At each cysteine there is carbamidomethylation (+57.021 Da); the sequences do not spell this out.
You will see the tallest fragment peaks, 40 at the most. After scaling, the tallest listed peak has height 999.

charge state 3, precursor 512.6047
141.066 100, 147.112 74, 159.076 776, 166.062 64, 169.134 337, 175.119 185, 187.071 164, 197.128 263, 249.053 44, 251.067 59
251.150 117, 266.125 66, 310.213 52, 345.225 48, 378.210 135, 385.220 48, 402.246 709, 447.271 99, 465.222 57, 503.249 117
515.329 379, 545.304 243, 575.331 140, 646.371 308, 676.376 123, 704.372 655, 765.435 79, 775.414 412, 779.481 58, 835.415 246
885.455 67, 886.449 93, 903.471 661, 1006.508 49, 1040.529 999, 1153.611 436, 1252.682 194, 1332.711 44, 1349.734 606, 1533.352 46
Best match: DAPVIHQEMIGGLR
Match confidence: 99%
Elemental formula: C66H110N20O20S | Explained intensity: 84% | Cleavages seen: 11 of 13 | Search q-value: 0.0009 | Protein match: Complement C3 (C3, P01024) | Species: Homo sapiens | Specificity: one end was not made by the enzyme | Residues the ladder does not order: D1-A2, G12-L13
Peak identities:
141.066 100 [?], 147.112 74 [?], 159.076 776 [a2], 166.062 64 [?], 169.134 337 [internal-PV-CO], 175.119 185 [y1], 187.071 164 [b2], 197.128 263 [internal-PV], 249.053 44 [?], 251.067 59 [?]
251.150 117 [internal-IH], 266.125 66 [internal-HQ], 310.213 52 [internal-PVI], 345.225 48 [y3], 378.210 135 [?], 385.220 48 [y4-NH3], 402.246 709 [y4], 447.271 99 [internal-PVIH], 465.222 57 [?], 503.249 117 [?]
515.329 379 [y5], 545.304 243 [?], 575.331 140 [internal-PVIHQ], 646.371 308 [y6], 676.376 123 [?], 704.372 655 [internal-PVIHQE], 765.435 79 [?], 775.414 412 [y7], 779.481 58 [?], 835.415 246 [?]
885.455 67 [y8-H2O], 886.449 93 [y8-NH3], 903.471 661 [y8], 1006.508 49 [?], 1040.529 999 [y9], 1153.611 436 [y10], 1252.682 194 [y11], 1332.711 44 [y12-NH3], 1349.734 606 [y12], 1533.352 46 [?]

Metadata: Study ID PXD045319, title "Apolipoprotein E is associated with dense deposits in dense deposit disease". The sample originates from Homo sapiens. FFPE kidney sections; glomeruli laser-microdissected, heat-extracted in Tris/zwittergent, reduced (TCEP), alkylated, trypsin/LysC digested; nanoLC C18 80-min gradient, DDA on Orbitrap Exploris 480 or Q Exactive HF. The sample: material: laser-microdissected glomeruli (FFPE kidney biopsy); clinical group: C3 glomerulonephritis. Digestion enzyme: trypsin.